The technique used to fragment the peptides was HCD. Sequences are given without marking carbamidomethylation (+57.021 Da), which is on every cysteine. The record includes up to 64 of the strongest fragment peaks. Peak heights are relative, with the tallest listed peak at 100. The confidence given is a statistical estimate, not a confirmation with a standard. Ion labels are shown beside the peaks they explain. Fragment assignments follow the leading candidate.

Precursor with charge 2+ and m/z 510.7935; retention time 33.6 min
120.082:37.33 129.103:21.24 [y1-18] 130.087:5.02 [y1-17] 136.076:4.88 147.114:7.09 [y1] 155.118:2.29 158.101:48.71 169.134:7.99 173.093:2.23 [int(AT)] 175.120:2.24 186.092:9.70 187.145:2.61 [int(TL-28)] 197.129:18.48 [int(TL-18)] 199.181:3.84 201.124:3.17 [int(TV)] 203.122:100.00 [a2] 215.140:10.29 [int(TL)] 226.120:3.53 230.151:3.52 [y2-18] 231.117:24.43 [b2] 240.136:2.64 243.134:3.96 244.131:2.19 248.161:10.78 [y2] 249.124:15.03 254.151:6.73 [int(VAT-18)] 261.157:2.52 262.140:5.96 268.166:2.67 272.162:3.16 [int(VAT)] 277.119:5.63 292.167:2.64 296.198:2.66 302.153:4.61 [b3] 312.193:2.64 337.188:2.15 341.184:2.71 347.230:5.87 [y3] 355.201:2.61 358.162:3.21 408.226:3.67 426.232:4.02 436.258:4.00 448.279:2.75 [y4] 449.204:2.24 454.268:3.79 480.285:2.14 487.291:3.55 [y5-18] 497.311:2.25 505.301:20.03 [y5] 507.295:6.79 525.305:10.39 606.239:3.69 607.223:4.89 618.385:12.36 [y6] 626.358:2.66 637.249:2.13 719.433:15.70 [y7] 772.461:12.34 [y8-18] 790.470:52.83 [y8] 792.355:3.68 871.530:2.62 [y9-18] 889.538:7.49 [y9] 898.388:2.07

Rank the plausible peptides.
MVATLGTVTK [99%]

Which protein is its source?
Serine/threonine-protein phosphatase 6 regulatory subunit 2 (PPP6R2, O75170), residues 940 to 949.

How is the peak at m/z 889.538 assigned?
The identity of the m/z 889.538 peak is y9: the last 9 residues (VATLGTVTK), charge 1+.

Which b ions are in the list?
b2 and b3.